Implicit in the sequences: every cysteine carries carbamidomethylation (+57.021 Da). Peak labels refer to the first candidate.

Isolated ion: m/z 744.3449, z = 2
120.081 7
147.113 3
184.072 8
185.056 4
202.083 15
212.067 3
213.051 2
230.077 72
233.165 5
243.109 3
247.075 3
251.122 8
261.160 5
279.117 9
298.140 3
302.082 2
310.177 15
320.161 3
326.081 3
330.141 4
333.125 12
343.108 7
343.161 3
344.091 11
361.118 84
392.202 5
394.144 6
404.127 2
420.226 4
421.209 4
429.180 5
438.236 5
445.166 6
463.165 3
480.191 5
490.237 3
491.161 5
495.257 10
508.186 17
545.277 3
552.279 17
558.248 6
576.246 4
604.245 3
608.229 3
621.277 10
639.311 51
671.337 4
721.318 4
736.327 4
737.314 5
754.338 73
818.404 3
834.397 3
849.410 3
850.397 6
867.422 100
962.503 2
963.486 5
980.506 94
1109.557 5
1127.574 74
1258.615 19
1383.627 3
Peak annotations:
mz,ion
867.422,y8
980.506,y9
361.118,b3
1127.574,y10
754.338,y7
230.077,b2
639.311,y6
1258.615,y11
552.279,y5
508.186,b4
310.177,y2
202.083,a2
333.125,a3
344.091,b3-NH3
495.257,y4
621.277,b5
279.117,MF internal
251.122,MF-CO internal
343.108,b3-H2O
120.081,Imm-F
850.397,y8-NH3
394.144,DMF internal
1109.557,y10-H2O
491.161,b4-NH3
737.314,y7-NH3
480.191,a4
963.486,y9-NH3
233.165,FL-CO internal
392.202,MFL internal
261.160,FL internal
438.236,y3
330.141,SGGQ internal
421.209,y3-NH3
736.327,y7-H2O
420.226,y3-H2O
147.113,y1
849.410,y8-H2O
247.075,DM internal
243.109,GGQ internal
604.245,b5-NH3
320.161,y6^2
212.067,b2-H2O
213.051,b2-NH3
962.503,y9-H2O
Suggested sequence: NDMFLLDSGGQYK
Certainty: very strong
Other candidates: nothing close
Chemical formula: C65H98N16O22S
Theoretical neutral mass: 1486.6762 Da
Bonds covered: 11 of 12
Taxon: Trichoplusia ni
Residues whose order the peaks leave open: N1-D2

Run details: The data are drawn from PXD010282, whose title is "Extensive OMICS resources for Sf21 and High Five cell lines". Species listed for the study: Spodoptera frugiperda and Trichoplusia ni. Sample conditions: strain: High Five; material: cells; extract: tryptic peptides, high pH reversed-phase prefractionated; method: MaxQuant Andromeda peak list, HCD FTMS. The digest was prepared with trypsin. Processing: isotope clusters collapsed and converted to charge 1; other peaks left as measured.